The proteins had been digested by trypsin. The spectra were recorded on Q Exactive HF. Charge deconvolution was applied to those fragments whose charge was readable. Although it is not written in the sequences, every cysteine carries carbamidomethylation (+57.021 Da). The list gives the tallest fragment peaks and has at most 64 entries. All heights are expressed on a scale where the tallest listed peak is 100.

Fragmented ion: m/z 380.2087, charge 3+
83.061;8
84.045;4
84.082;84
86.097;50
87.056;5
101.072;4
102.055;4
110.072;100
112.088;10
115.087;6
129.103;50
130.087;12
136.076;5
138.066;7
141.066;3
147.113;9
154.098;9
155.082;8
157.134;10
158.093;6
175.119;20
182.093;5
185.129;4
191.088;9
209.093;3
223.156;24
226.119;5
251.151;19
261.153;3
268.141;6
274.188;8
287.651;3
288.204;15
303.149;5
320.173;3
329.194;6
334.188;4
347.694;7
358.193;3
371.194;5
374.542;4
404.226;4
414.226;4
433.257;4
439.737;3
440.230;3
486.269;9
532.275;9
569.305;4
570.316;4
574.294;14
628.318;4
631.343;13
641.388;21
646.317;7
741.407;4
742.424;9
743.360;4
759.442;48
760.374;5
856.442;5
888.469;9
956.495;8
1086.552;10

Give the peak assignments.
84.082  imm. K-NH3
86.097  imm. L/I
87.056  imm. N
110.072  imm. H
112.088  imm. R-NH3
129.103  y1-H2O
130.087  y1-NH3
136.076  imm. Y
147.113  y1
223.156  a2
251.151  b2
261.153  y2
334.188  b5++
433.257  LYR internal
439.737  b7++
569.305  y5
570.316  b4
888.469  y7

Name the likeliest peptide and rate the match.
HLYRPPNNK 0.99

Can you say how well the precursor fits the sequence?
The mass error is 0.0 ppm, as the calculated m/z is 380.2087.

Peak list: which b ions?
b2, b4, b5 and b7.

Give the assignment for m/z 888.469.
The signal at m/z 888.469 corresponds to y7, namely the last 7 residues (YRPPNNK), charge 1+.